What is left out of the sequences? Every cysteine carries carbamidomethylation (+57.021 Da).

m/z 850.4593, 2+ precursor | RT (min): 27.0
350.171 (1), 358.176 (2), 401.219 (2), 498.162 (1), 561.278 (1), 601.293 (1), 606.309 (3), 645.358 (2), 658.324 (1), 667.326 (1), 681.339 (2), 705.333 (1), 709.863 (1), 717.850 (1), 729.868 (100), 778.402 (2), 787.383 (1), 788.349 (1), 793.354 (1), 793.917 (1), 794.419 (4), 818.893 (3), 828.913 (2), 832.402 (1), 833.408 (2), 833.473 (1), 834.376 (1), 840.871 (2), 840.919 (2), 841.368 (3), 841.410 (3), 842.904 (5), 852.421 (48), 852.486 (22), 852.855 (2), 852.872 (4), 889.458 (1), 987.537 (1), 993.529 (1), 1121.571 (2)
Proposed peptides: {"IKPPYNVNELTQQR": "85%", "something else": "15%"}
PTMs: none; Mass error: -0.7 ppm; Bonds covered: 5 of 13; Protein: Histidinol-phosphate aminotransferase (hisC, A0A444VYP8); Residues whose order the peaks leave open: P4-N6, V7-E9, L10-R14
Fragment matches:
ion	m/z
y5	645.358
y8	987.537
y11(2+)	681.339
y12(2+)	729.868
y13(2+)	793.917
int(PPY)	358.176

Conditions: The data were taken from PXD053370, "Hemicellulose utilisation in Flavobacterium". Sample organism: Flavobacterium sp. F52. Sample details: material: whole cells; medium: minimal A medium with glucose. The digest was prepared with trypsin. Acquired on Orbitrap Fusion.